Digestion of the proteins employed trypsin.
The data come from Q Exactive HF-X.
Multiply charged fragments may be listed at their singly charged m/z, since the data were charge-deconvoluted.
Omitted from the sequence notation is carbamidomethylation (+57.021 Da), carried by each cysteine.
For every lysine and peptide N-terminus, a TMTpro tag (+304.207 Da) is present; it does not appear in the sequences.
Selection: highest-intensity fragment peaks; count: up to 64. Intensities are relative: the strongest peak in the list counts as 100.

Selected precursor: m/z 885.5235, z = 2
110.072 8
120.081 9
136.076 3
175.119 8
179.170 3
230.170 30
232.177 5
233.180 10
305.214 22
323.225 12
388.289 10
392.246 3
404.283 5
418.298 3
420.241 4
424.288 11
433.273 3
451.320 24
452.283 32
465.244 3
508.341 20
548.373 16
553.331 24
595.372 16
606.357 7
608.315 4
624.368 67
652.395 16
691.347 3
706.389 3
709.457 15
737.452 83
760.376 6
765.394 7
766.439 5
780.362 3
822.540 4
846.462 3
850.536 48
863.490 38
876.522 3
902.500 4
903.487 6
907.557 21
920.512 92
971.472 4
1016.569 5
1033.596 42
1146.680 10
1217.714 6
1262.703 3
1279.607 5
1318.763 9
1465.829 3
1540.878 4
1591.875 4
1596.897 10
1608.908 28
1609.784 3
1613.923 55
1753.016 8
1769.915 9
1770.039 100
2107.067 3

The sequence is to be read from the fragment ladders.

Precursor at m/z 885.5235 and 2+, hence neutral mass 1769.032 Da.

Starting from water plus a proton (19.018), the y series reads from the C-terminus:
y1 451.320: +432.302 = K(+304.21)
y2 508.341: +57.021 = G
y3 595.372: +87.031 = S
y4 652.395: +57.023 = G
y5 766.439: +114.044 = N
y6 863.490: +97.051 = P
y7 920.512: +57.022 = G
y8 1033.596: +113.084 = L/I
y9 1146.680: +113.084 = L/I
y10 1217.714: +71.034 = A
y11 1318.763: +101.049 = T
Last y ion to whole peptide (MH+): 451.28 = F with the terminal +304.21

From the N-terminus, the b series, with one proton (1.007) as its origin:
b1 452.283: +451.276 = F with the terminal +304.21
b2 553.331: +101.048 = T
b3 624.368: +71.037 = A
b4 737.452: +113.084 = L/I
b5 850.536: +113.084 = L/I
b6 907.557: +57.021 = G
b? 1262.703: +355.146 = a gap of unknown composition
Beyond the last b ion, up to the whole peptide (MH+, less water): 489.33 = a gap (could be G + K(+304.21), in either order)

Assigned peptide FTAIIGPNGSGK, theoretical mass 1769.033 Da. Telling L from I takes more than these masses.

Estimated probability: 99%
Peak identities: {"120.081": "immonium F", "305.214": "intact tag", "424.288": "a1", "451.320": "y1", "452.283": "b1", "508.341": "y2", "553.331": "b2", "595.372": "y3", "606.357": "b3-18", "624.368": "b3", "652.395": "y4", "709.457": "a4", "737.452": "b4", "766.439": "y5", "822.540": "a5", "846.462": "y6-17", "850.536": "b5", "863.490": "y6", "876.522": "p-18^2", "902.500": "y7-18", "903.487": "y7-17", "907.557": "b6", "920.512": "y7", "1016.569": "y8-17", "1033.596": "y8", "1146.680": "y9", "1217.714": "y10", "1262.703": "b10", "1318.763": "y11", "1770.039": "p"}